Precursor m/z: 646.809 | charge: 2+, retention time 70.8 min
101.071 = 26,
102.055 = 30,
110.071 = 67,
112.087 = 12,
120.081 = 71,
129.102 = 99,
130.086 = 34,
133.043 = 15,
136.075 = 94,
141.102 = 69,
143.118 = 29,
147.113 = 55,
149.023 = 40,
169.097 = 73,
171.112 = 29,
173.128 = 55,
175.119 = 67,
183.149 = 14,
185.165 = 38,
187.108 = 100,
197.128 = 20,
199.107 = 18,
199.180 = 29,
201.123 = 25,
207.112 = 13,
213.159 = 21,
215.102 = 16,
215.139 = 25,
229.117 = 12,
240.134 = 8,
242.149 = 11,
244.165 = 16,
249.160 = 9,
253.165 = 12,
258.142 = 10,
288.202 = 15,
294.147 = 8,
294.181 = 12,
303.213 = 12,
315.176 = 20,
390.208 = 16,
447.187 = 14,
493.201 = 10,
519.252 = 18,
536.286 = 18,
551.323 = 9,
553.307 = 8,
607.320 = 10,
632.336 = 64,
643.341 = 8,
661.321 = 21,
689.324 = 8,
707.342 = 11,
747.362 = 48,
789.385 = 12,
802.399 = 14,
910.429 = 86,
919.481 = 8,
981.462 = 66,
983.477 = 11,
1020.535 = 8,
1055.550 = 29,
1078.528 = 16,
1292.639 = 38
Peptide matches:
1. DVPAYDLENTR 99%
Calculated mass: 1291.6044 Da; Intensity explained: 34%; Bonds covered: 8 of 10; Source protein: Aha1_N domain-containing protein (G4V7D8); Residues: 311-321; Observed mass: 1291.603 Da; Order not fixed by the main ion series: D1-V2, N9-T10
Matched peaks: {"y1": 175.119, "y3": 390.208, "y4": 519.252, "y5": 632.336, "y6": 747.362, "y7": 910.429, "y8": 981.462, "b2": 215.102, "b3-H2O": 294.147, "a2": 187.108, "internal PAYD": 447.187, "imm. E": 102.055, "imm. R-NH3": 112.087, "imm. Y": 136.075}

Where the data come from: Sampled organism(s): Schistosoma mansoni. Conditions of this sample: material: male posterior third (back end); time: adult, 45 days after mouse infection; sex: male. Digestion protease: trypsin.